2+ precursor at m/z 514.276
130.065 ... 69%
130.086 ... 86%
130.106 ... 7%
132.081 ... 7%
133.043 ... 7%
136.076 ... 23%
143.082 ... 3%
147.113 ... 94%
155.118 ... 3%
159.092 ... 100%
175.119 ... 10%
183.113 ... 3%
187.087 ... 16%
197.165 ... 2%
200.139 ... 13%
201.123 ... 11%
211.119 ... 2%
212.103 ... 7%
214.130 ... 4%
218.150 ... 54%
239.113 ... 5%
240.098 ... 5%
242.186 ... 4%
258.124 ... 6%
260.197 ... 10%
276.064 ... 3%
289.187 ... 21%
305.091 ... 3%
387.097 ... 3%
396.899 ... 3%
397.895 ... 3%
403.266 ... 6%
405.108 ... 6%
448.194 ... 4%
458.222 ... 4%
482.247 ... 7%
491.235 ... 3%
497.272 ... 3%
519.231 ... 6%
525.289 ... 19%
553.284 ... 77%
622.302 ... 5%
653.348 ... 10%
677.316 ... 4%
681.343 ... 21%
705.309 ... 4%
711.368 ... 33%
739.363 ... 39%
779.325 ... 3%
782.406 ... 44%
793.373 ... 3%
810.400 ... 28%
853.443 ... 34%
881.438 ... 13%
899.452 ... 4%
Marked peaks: y1 = 147.113, y2 = 218.150, y3 = 289.187, b1 = 214.130, b5 = 482.247, b6 = 553.284, b7 = 739.363, b8 = 810.400, b9 = 881.438, y1-NH3 = 130.086, y2-H2O = 200.139, y2-NH3 = 201.123, b8-NH3 = 793.373, a6 = 525.289, a7 = 711.368, a8 = 782.406, a9 = 853.443, int. AA = 143.082, int. GPG = 212.103, int. AW = 258.124, W immonium = 159.092
Call: [Carbamidomethyl]-RGPGGAWAAK [uncertain]

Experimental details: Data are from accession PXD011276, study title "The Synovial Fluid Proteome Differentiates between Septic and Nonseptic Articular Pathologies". Species of origin: Equus caballus. The sample: material: synovial fluid; health: healthy; collection: post mortem, abattoir; extract: ProteoMiner low-abundance protein enrichment, on-bead tryptic digest. The protein sample was treated with trypsin for digestion. The data come from Q Exactive.